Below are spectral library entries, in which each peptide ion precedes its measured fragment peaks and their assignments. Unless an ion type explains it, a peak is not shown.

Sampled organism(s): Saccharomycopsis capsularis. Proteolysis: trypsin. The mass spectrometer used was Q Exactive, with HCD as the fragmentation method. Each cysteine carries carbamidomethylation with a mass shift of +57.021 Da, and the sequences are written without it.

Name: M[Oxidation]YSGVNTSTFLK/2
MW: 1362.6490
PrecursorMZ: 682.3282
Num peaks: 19
120.08 282 imm. F
129.10 514 y1-H2O
130.09 319 y1-NH3
136.08 360 imm. Y
147.11 379 y1
247.11 337 b2-CH4SO
260.20 218 y2
283.11 999 a2
311.10 394 b2
334.14 121 b3-CH4SO
398.14 81 b3
407.26 109 y3
508.31 83 y4
595.34 101 y5
696.39 84 y6
810.44 264 y7
966.52 246 y9
1053.54 306 y10
1216.61 99 y11
Reliability: confident, 99%

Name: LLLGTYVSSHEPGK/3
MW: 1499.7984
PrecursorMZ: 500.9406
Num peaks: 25
102.06 39 imm. E
110.07 345 imm. H
129.10 307 y1-H2O
130.09 135 y1-NH3
136.07 999 imm. Y
143.12 114 LG-CO internal
147.11 246 y1
159.08 50 GT internal
171.11 78 LG internal
186.12 74 y2-H2O
199.18 473 a2
204.13 52 y2
225.10 39 SH internal
227.17 192 b2
254.15 61 LGT-H2O internal
265.12 43 TY internal
272.16 95 LGT internal
301.19 188 y3
312.13 31 SSH internal
354.14 36 SHE internal
412.22 58 y4-H2O
441.17 107 SSHE internal
654.32 33 y6
741.35 106 y7
840.41 72 y8
Reliability: confident, 99%

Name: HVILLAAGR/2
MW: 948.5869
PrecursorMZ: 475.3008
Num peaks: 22
110.07 999 imm. H
112.09 31 imm. R-NH3
158.09 64 y1-NH3
175.12 127 y1
199.18 26 IL-CO internal
209.14 989 a2
215.11 54 y2-NH3
227.17 106 IL internal
237.13 549 b2
286.15 44 y3-NH3
298.21 38 LLA internal
303.18 50 y3
332.21 199 b3-H2O
350.22 54 b3
357.18 33 y4-NH3
369.25 27 LLAA internal
374.22 45 y4
463.30 29 b4
487.30 120 y5
600.38 269 y6
713.46 746 y7
812.53 263 y8
Reliability: confident, 99%

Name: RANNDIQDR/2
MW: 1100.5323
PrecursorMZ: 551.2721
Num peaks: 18
101.07 97 imm. Q
112.09 197 imm. R-NH3
157.11 104 y1-H2O
158.09 148 y1-NH3
175.12 999 y1
211.12 81 b2-NH3
273.12 96 y2-NH3
290.14 100 y2
456.22 68 b4
531.29 423 y4
542.76 546 precursor-NH3^2+
554.23 214 b5-NH3
571.25 511 b5
684.33 87 b6
812.39 98 b7
927.42 278 b8
928.41 114 y8-NH3
945.43 84 y8
Reliability: confident, 99%

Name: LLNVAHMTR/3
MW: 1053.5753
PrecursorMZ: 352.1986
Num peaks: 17
110.07 688 imm. H
158.09 76 y1-NH3
175.12 460 y1
199.18 759 a2
227.18 128 b2
272.64 676 y4^2+
276.17 199 y2
308.15 316 y5^2+
357.69 127 y6^2+
406.20 78 y7-NH3^2+
407.21 576 y3
414.71 122 y7^2+
527.24 76 y4-NH3
544.26 637 y4
615.30 999 y5
714.37 254 y6
828.41 106 y7
Reliability: confident, 99%